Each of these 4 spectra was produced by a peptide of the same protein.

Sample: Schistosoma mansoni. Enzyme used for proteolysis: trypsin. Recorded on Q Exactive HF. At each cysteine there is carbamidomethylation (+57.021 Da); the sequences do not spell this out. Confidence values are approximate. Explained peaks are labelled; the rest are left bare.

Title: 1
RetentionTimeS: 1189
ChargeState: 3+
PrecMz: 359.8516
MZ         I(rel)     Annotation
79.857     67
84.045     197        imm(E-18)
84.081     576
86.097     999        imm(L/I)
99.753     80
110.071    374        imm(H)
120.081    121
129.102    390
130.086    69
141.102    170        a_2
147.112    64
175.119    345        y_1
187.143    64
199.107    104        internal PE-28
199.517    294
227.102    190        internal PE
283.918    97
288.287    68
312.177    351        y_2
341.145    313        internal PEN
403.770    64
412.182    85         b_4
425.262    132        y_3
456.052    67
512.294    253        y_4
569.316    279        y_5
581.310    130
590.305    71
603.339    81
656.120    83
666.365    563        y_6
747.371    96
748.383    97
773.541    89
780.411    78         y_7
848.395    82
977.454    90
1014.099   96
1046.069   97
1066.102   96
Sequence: APENPGSIHR (firm, 99%)

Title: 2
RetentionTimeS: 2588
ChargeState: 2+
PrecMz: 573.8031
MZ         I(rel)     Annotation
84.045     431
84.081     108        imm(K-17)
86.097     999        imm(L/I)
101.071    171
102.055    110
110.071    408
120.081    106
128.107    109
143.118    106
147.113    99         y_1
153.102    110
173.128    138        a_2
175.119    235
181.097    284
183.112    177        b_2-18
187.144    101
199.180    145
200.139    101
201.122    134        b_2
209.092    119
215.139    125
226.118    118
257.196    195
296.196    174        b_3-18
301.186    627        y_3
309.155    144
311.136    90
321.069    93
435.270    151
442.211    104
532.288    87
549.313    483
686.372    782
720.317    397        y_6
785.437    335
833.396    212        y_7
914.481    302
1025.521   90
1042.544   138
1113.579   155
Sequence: VTLICCVPGK (firm, 99%)

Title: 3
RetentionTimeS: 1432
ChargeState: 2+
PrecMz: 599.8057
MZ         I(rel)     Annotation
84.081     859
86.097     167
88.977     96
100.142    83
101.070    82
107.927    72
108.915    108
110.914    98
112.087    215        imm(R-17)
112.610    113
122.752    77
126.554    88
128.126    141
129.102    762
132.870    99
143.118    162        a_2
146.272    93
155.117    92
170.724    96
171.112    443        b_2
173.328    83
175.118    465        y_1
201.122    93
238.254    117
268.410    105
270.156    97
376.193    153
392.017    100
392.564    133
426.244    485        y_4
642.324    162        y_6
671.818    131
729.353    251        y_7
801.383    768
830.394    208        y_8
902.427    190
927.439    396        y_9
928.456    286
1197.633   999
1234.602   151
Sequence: AVTPTSSEPPGR (firm, 99%)

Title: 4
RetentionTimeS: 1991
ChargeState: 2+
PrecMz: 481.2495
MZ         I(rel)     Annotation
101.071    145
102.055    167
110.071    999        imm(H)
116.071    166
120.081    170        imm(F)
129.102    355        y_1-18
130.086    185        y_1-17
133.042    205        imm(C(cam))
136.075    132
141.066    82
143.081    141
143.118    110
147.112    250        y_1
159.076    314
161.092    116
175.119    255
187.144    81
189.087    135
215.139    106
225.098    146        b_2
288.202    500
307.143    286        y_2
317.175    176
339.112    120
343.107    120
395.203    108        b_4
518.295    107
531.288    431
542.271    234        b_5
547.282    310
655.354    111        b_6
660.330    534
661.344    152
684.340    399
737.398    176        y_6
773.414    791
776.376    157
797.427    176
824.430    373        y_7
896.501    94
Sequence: HSGIFLCK (firm, 99%)

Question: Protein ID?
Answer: Ig-like domain-containing protein (A0A3Q0KRS0).

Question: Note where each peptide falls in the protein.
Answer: VTLICCVPGK (54-63), HSGIFLCK (299-306), APENPGSIHR (511-520), AVTPTSSEPPGR (776-787).

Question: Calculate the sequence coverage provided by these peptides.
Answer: 3% coverage, from 40 of 1191 residues.